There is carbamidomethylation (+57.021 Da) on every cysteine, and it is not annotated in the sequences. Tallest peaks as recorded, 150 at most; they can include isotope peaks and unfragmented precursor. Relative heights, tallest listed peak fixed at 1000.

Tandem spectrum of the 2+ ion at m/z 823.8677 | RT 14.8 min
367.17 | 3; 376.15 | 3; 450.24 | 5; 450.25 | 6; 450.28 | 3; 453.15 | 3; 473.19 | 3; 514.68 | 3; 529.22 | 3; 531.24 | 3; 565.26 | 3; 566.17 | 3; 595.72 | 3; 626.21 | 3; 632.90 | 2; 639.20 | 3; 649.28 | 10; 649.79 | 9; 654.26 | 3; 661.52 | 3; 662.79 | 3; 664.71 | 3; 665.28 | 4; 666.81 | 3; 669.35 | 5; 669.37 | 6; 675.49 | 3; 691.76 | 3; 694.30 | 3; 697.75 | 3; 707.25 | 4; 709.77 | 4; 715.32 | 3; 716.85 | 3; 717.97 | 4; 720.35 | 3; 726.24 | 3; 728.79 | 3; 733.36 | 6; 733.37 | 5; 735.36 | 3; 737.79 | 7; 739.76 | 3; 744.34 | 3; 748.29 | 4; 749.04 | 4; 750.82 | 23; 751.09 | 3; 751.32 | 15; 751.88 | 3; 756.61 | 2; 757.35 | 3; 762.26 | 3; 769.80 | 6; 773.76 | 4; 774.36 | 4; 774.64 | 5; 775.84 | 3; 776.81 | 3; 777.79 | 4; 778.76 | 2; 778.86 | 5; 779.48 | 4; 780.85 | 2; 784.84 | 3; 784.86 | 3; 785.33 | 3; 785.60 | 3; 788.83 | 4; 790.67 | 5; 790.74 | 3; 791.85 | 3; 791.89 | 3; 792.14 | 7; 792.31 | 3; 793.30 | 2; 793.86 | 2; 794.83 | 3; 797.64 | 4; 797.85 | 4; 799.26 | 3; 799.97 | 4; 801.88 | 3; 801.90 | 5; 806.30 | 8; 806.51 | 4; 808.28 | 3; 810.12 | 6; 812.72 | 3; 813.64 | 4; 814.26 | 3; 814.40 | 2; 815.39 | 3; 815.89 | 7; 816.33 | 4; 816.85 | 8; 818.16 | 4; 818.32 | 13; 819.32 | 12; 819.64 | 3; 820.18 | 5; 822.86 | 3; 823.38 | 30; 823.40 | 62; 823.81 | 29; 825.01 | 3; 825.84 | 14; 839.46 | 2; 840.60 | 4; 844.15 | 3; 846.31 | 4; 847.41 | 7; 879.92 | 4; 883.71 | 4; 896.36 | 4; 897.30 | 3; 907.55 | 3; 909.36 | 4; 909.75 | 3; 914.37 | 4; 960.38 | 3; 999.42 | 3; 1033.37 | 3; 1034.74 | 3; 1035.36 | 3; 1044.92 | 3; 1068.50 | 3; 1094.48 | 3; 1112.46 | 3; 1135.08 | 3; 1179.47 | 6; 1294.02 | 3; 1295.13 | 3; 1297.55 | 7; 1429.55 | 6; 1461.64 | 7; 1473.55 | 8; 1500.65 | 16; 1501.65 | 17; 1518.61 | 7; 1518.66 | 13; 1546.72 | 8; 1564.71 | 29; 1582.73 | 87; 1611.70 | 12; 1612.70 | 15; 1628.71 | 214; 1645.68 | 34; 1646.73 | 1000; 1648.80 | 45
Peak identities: 450.25: y3, 565.26: y10-NH3 2+, 654.26: b9-H2O, 669.37: y6-CH4SO, 694.30: y14-NH3 2+, 733.37: y6, 750.82: b16 2+, 751.32: b16 2+ iso1, 847.41: y7, 896.36: b11-H2O, 914.37: b11, 1179.47: b14-H2O, 1461.64: y15, 1500.65: b16, 1501.65: y16-NH3, 1518.66: y16, 1646.73: precursor
Candidate: QGGGSGGGNQNPADM[Oxidation]RK (toss-up, 60%)
Measured neutral mass: 1645.721 Da

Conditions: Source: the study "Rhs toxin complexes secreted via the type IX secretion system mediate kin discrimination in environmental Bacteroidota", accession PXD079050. Organism: Chryseobacterium nematophagum. Sample conditions: material: culture supernatant (secreted proteins); time: overnight culture; extract: TCA precipitation. Cleaved with trypsin. Instrument = timsTOF HT.